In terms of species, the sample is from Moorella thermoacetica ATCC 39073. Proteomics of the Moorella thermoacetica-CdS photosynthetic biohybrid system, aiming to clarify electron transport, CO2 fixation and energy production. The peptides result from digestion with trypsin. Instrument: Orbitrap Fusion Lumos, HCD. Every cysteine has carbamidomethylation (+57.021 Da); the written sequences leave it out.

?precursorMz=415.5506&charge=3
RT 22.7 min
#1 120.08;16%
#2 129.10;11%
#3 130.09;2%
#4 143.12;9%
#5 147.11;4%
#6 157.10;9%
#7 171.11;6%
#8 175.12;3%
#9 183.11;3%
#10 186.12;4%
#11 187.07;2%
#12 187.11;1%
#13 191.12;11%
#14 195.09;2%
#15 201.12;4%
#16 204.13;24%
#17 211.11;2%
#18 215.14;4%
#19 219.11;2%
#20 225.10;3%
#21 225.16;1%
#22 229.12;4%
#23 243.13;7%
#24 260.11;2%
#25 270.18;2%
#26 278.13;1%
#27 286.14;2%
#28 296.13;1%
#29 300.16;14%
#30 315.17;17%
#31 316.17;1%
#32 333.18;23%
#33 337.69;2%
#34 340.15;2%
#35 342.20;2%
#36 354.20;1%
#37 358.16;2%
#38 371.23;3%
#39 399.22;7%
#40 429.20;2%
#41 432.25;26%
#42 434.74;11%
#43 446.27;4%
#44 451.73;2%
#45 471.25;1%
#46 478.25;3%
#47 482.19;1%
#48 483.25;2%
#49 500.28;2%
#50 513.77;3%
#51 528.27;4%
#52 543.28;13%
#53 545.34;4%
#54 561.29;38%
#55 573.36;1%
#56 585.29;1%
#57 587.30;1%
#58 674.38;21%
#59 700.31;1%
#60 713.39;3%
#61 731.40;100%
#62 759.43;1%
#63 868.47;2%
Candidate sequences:
  AFASHGEVLSAR: 99%
Mods: none | Formula: C54H85N17O17 | Cleavages seen: 7 of 11 | Order not fixed by the main ion series: H5-E7, L9-A11
Peak assignments:
- Imm-F, 120.08
- y1, 175.12
- internal-LS-H2O, 183.11
- internal-GE, 187.07
- a2, 191.12
- internal-HG, 195.09
- internal-LS, 201.12
- internal-EV-H2O, 211.11
- b2, 219.11
- internal-SH, 225.10
- internal-EV, 229.12
- internal-ASH-H2O, 278.13
- internal-GEV, 286.14
- internal-ASH, 296.13
- y3-NH3, 316.17
- internal-EVL, 342.20
- internal-VLSA, 371.23
- internal-GEVL, 399.22
- y8++, 434.74
- y4, 446.27
- y9++, 478.25
- y10++, 513.77
- y5, 545.34
- y11++, 587.30
- b7, 700.31
- y8, 868.47